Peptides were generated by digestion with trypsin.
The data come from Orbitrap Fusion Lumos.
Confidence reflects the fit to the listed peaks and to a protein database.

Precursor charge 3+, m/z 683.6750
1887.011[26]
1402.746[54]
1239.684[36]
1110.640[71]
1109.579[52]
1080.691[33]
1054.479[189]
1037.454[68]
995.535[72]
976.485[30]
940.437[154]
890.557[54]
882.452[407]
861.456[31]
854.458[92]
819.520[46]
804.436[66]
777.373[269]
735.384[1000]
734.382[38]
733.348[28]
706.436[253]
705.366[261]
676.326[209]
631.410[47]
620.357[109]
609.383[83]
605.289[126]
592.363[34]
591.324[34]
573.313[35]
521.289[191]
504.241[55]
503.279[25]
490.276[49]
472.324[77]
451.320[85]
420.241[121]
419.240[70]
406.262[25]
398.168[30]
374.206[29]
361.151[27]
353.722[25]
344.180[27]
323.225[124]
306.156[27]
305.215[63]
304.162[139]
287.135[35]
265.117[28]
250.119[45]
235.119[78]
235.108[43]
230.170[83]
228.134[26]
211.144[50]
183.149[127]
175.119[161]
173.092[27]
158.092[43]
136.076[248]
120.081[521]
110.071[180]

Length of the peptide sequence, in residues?
The peptide is 15 residues long.

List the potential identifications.
[+304.2071]-DTVDFLNYTATAEER
Probability: 99%
Other candidates: nothing close

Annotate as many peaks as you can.
b4 (735.384), immonium F (120.081), b5 (882.452), y7 (777.373), immonium Y (136.076), y6 (676.326), b2 (521.289), y9 (1054.479), y1 (175.119), y8 (940.437), y2 (304.162), y5 (605.289), b1 (420.241), b3 (620.357), a5 (854.458), b6 (995.535), y9-NH3 (1037.454), cleaved tag (305.215), y4 (504.241), b7 (1109.579), y1-NH3 (158.092), y2-NH3 (287.135), a3 (592.363), int(YT) (265.117), int(TA) (173.092), int(LN) (228.134), b2-H2O (503.279)

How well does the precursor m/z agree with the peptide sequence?
From the calculated m/z, 683.6747, an error of +0.4 ppm follows.

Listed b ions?
b1, b2, b3, b4, b5, b6 and b7.

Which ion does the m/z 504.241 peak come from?
At m/z 504.241: y4, corresponding to the last 4 residues (AEER), charge 1+.

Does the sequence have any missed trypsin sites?
None were missed.